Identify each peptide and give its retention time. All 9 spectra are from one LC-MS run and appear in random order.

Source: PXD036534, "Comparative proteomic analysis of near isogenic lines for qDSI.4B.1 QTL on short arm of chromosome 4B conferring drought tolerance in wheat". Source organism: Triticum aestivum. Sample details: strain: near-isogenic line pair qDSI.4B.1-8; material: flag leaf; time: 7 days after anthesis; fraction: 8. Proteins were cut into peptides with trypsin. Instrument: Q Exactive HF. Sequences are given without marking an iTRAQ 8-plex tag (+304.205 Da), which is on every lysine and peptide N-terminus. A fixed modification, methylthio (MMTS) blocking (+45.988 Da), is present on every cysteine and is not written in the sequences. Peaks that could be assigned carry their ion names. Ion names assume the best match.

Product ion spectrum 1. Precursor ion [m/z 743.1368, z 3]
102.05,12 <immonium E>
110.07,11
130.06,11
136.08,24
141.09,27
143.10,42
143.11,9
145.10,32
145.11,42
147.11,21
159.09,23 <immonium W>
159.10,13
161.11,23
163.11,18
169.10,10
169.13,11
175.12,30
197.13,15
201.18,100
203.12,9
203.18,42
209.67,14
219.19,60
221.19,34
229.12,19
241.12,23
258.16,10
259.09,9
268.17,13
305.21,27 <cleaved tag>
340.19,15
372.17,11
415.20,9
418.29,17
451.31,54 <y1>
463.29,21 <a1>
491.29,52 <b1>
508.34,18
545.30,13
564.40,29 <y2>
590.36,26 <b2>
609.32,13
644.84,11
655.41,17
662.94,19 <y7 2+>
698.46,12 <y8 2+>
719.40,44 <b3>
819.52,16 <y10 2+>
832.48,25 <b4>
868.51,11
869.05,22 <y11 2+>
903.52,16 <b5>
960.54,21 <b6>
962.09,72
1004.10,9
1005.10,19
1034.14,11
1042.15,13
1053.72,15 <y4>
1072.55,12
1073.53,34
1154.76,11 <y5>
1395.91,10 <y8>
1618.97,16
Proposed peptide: WVELAGLTGKLK
Conf.: secure, 99%
tR = 72.2 min

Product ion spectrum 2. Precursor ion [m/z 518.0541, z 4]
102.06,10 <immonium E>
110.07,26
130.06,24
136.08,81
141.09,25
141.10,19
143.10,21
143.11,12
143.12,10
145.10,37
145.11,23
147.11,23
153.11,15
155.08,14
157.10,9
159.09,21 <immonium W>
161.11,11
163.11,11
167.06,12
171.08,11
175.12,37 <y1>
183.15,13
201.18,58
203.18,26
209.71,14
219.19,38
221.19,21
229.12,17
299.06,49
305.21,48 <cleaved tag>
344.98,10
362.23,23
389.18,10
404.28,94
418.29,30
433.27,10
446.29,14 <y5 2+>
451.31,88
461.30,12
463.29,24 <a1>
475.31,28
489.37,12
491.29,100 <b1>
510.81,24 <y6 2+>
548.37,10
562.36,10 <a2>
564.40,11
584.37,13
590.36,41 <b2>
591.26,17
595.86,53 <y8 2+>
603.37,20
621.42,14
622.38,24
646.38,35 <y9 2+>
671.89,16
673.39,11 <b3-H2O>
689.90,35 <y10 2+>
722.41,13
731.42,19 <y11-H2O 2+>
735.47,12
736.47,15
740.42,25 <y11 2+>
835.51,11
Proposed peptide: WVTSTGIENIGKR
Conf.: secure, 99%
tR = 45.8 min

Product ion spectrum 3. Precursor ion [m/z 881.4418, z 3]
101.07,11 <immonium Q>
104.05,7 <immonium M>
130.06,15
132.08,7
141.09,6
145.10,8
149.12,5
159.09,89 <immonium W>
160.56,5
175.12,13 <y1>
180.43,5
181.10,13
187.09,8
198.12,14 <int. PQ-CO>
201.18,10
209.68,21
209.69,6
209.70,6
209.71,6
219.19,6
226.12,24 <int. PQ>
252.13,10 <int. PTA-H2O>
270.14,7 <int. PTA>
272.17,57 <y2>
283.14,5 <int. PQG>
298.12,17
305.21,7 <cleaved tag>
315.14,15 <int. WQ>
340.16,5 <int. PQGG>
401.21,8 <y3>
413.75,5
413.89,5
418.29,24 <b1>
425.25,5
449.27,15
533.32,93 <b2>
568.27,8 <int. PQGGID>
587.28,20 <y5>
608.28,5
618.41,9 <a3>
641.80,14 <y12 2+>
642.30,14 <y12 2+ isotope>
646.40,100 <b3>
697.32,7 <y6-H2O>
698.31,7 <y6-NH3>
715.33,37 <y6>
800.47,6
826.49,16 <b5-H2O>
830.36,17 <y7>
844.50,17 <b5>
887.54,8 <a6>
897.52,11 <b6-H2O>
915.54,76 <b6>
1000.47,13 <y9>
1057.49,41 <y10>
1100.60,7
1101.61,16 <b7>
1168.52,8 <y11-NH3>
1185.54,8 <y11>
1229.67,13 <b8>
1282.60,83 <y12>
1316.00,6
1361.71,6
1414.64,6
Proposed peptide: IDIPTAWQMPQGGIDQGEEPR
Conf.: secure, 99%
tR = 71.2 min

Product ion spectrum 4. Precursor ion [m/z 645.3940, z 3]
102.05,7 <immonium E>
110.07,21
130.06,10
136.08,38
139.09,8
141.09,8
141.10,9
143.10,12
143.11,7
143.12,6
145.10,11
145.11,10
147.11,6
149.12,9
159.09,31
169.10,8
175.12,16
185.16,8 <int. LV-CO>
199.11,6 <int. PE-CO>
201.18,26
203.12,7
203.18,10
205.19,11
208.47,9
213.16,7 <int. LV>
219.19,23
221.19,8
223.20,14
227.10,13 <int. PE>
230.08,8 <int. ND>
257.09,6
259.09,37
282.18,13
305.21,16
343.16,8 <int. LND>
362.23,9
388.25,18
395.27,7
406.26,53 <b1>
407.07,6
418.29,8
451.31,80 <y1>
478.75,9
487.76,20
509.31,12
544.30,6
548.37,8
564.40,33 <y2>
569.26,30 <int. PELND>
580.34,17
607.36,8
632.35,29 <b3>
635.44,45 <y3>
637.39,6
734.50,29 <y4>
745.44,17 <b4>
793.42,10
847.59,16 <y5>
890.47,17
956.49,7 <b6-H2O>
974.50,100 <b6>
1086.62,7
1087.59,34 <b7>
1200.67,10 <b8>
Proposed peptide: TPELNDILVALK
Conf.: secure, 99%
tR = 73.9 min

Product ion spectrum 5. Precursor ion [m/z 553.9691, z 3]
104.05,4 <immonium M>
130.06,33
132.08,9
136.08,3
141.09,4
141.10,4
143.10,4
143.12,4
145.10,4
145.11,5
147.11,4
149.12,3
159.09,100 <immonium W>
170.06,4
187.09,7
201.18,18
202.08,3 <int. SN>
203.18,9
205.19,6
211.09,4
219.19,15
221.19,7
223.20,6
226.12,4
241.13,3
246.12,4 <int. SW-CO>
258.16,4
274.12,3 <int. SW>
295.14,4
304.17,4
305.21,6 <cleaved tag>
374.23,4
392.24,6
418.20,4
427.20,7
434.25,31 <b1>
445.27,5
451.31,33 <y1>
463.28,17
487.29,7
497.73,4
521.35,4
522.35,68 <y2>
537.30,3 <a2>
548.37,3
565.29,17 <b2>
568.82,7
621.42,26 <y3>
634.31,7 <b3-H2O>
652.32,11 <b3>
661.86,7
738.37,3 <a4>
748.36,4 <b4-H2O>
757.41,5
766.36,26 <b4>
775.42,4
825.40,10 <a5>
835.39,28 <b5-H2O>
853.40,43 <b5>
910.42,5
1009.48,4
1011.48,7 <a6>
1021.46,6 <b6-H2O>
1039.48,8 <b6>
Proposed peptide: EMSNSWVAK
Conf.: secure, 99%
tR = 36.1 min

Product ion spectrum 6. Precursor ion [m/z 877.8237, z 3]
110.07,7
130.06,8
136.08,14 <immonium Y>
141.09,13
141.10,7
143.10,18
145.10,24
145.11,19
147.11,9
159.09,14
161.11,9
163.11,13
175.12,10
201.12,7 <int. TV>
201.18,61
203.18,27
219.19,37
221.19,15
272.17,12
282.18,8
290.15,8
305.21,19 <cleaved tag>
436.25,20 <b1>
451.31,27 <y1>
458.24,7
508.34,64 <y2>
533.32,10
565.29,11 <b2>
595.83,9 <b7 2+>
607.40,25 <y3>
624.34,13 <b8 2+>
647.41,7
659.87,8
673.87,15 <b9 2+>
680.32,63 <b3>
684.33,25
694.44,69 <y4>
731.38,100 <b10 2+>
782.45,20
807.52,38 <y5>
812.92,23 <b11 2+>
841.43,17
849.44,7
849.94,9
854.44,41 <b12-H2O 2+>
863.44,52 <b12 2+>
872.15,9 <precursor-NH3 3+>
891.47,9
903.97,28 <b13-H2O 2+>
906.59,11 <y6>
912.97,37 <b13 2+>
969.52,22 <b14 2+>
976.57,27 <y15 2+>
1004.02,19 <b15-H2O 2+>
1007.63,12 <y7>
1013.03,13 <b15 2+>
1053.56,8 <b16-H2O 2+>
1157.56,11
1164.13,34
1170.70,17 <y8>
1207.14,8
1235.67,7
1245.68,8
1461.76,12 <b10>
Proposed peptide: MEDLRQLGVDYTVISVGK
Conf.: secure, 99%
tR = 72.8 min

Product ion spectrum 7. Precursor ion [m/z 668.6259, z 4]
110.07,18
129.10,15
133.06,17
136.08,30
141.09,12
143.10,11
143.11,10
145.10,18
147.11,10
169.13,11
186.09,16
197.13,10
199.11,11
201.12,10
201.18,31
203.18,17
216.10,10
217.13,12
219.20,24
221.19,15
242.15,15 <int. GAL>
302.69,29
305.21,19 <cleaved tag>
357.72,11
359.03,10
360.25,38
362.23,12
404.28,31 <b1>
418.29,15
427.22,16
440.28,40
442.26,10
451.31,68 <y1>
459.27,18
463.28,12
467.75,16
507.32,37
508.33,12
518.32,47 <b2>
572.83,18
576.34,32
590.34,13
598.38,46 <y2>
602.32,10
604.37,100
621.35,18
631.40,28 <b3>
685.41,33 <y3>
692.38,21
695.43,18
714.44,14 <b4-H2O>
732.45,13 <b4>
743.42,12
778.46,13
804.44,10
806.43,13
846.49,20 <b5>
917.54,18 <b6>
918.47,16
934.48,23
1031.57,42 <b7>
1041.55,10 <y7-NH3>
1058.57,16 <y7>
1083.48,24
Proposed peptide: VNLTNANLEGALVTGNTSFK
Conf.: secure, 99%
tR = 67.3 min

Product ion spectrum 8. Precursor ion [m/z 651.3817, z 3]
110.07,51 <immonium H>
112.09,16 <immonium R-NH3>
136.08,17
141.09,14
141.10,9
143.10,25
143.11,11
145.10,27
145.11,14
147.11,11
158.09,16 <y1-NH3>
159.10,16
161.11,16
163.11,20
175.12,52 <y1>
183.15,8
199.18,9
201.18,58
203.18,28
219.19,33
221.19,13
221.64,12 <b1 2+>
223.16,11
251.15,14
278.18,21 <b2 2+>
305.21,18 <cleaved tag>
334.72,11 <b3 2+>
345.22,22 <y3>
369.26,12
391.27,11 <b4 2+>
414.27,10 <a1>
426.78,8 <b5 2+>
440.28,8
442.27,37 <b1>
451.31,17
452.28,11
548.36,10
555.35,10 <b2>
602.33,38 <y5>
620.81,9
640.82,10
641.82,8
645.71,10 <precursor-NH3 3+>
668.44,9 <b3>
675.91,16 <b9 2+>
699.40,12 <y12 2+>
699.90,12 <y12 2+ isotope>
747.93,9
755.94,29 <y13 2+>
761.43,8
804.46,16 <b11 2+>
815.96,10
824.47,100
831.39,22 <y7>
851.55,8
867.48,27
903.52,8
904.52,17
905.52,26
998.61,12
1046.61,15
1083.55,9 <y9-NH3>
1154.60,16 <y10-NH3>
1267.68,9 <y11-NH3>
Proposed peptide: HLLLAIRNDQELGR
Conf.: secure, 99%
tR = 45.3 min

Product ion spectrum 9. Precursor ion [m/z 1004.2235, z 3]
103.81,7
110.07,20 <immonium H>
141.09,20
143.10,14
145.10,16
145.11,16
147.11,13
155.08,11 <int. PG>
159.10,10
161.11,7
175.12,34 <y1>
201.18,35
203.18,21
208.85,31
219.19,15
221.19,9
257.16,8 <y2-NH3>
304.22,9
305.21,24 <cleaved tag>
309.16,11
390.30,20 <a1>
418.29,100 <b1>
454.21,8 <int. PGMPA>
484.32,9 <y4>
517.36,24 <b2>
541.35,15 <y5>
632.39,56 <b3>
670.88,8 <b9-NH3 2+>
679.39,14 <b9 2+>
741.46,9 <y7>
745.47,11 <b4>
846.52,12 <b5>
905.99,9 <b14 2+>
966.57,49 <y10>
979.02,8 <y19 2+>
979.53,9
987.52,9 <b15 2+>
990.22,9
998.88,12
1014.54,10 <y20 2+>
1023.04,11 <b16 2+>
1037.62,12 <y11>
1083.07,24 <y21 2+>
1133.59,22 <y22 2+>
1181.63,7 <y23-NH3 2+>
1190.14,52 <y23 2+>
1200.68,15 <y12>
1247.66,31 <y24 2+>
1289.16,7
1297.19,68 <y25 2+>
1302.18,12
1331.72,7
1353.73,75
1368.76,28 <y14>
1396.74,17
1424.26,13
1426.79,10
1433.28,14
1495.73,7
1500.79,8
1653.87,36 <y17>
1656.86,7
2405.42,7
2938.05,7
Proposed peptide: IVDITHAFRPGMPAYAPGATVGPIVR
Conf.: secure, 99%
tR = 72.7 min